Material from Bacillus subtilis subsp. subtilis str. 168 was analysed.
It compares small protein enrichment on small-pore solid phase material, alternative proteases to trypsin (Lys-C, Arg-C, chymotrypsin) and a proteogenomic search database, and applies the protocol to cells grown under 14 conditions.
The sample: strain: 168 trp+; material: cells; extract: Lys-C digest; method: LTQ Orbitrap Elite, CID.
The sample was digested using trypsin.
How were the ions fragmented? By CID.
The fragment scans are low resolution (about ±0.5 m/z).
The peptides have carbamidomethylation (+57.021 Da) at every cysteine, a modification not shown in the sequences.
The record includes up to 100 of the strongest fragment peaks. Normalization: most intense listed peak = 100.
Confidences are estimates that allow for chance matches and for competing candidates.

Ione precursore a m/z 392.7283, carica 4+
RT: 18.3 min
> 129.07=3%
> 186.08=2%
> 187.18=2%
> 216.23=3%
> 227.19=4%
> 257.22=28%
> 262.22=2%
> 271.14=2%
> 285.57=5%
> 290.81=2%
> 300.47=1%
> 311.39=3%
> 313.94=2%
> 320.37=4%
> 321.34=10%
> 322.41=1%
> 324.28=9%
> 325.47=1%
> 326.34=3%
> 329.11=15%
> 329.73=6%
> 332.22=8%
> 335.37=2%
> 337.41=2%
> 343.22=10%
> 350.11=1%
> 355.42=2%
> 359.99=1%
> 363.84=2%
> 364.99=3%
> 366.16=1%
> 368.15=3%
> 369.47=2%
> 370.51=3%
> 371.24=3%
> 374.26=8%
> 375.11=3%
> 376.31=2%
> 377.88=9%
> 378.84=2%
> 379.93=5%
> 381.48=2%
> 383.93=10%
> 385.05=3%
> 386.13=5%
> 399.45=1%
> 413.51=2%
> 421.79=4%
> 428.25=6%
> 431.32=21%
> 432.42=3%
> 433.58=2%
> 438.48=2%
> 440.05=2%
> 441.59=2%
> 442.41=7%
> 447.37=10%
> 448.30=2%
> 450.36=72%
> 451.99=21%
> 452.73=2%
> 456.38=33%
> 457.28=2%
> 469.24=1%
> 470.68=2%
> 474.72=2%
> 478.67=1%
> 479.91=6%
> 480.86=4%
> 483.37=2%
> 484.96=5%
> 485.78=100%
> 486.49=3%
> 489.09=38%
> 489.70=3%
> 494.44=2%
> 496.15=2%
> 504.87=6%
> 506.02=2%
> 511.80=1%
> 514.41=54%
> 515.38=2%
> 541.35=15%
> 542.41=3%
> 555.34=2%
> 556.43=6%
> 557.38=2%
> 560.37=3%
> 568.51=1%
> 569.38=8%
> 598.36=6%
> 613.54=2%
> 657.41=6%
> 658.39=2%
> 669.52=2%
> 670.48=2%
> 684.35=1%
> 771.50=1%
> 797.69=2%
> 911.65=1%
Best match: LTRGLGAGANPEVGKK - very high
Modifications: none | Calculated monoisotopic mass: 1566.8842 Da | Share of listed intensity explained: 65% | Backbone bonds with an ion: 11 of 15 | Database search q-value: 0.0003 | Protein: Cell division protein FtsZ (ftsZ, P17865) | Protein positions: 65-80 | Taxon: Bacillus subtilis | Order taken from the database: L1-T2, A9-N10, G14-K16
What each peak is:
mz,ion
332.22,y3
431.32,y4
560.37,y5
657.41,y6
329.11,y6^2
421.79,y8^2
450.36,y9^2
485.78,y10^2
324.28,y10^3
514.41,y11^2
451.99,y14^3
371.24,b3
428.25,b4
541.35,b5
598.36,b6
456.38,b10^2
504.87,b11^2
569.38,b12^2
129.07,y1-H2O
257.22,y2-H2O
447.37,b10-H2O^2
343.22,a3
432.42,y4 iso1
658.39,y6 iso1